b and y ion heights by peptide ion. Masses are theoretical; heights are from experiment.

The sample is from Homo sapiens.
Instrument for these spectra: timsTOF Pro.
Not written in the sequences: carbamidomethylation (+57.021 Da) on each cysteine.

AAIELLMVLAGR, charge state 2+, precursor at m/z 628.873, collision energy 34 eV
385.21; 87 = b4 / 416.26; 68 = y4 / 498.29; 35 = b5 / 515.33; 46 = y5 / 646.37; 65 = y6 / 742.42; 78 = b7 / 759.45; 89 = y7 / 841.49; 15 = b8
872.54; 49 = y8 / 1001.58; 46 = y9 / 1114.67; 100 = y10

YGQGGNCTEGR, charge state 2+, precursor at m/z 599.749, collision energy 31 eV
349.15; 69 = b3 / 462.23; 89 = y4 / 622.26; 54 = y5 / 736.30; 65 = y6 / 793.33; 49 = y7 / 850.35; 76 = y8 / 967.36; 65 = b9 / 978.41; 53 = y9
1035.43; 100 = y10

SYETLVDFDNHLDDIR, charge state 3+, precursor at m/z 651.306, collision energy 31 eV
380.15; 19 = b3 / 403.23; 73 = y3 / 572.77; 53 = y9^2 / 594.28; 45 = b5 / 630.29; 52 = y10^2 / 631.34; 32 = y5 / 679.82; 56 = y11^2 / 786.89; 100 = y13^2
851.41; 54 = y14^2 / 882.44; 37 = y7 / 997.47; 30 = y8 / 1144.54; 30 = y9 / 1184.51; 30 = b10

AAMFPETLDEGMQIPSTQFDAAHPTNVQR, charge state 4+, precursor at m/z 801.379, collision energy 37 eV
421.19; 47 = b4 / 554.78; 67 = y10^2 / 714.39; 45 = y6 / 742.87; 100 = y13^2 / 748.33; 66 = b7 / 786.38; 37 = y14^2 / 834.91; 48 = y15^2 / 922.49; 27 = y8
993.52; 50 = y9 / 1114.03; 13 = y20^2 / 1162.51; 33 = b11 / 1255.62; 34 = y11

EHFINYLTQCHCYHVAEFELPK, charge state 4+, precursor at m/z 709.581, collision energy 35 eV
244.17; 30 = y2 / 267.11; 23 = b2 / 414.18; 17 = b3 / 486.29; 34 = y4 / 527.26; 100 = b4 / 633.36; 20 = y5 / 641.30; 25 = b5 / 696.83; 55 = y11^2
722.33; 26 = b11^2 / 762.40; 14 = y6 / 765.36; 45 = y12^2 / 802.34; 23 = b12^2 / 804.37; 17 = b6 / 833.44; 26 = y7 / 845.38; 34 = y13^2 / 909.41; 19 = y14^2
932.51; 15 = y8 / 959.93; 24 = y15^2 / 1016.47; 18 = y16^2 / 1069.57; 7 = y9 / 1101.98; 23 = b17^2

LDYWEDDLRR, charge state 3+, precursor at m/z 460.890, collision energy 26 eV
280.17; 70 = y4^2 / 331.22; 54 = y2 / 392.18; 37 = b3 / 402.20; 49 = y6^2 / 444.30; 34 = y3 / 495.24; 53 = y7^2 / 559.33; 36 = y4 / 576.78; 100 = y8^2
578.26; 51 = b4 / 634.29; 66 = y9^2 / 674.36; 18 = y5 / 803.40; 32 = y6

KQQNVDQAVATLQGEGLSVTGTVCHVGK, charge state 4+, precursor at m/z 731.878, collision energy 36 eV
204.13; 75 = y2 / 385.22; 81 = b3 / 421.21; 72 = b7^2 / 440.26; 26 = y4 / 456.73; 100 = b8^2 / 499.26; 40 = b4 / 541.78; 85 = b10^2 / 598.33; 86 = b5
600.29; 48 = y5 / 699.36; 59 = y6 / 713.36; 67 = b6 / 722.37; 6 = y14^2 / 741.39; 23 = b14^2 / 750.88; 33 = y15^2 / 800.41; 62 = y7 / 805.91; 62 = b15^2
814.91; 62 = y16^2 / 834.42; 58 = b16^2 / 841.42; 35 = b7 / 857.43; 35 = y8 / 912.45; 86 = b8 / 921.97; 67 = y18^2 / 957.49; 58 = y19^2 / 958.48; 45 = y9
1011.52; 52 = b9 / 1034.54; 36 = b20^2 / 1057.55; 65 = y10 / 1082.56; 48 = b10 / 1144.58; 33 = y11 / 1314.68; 28 = y13

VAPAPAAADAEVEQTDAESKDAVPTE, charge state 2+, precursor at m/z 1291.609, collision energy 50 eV
268.17; 61 = b3 / 346.16; 100 = y3 / 445.23; 68 = y4 / 578.33; 30 = b7 / 835.43; 77 = b10 / 964.47; 33 = b11 / 1519.68; 73 = y14

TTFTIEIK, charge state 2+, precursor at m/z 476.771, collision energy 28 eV
389.24; 51 = y3 / 502.32; 100 = y4 / 603.37; 69 = y5 / 750.44; 65 = y6 / 851.49; 31 = y7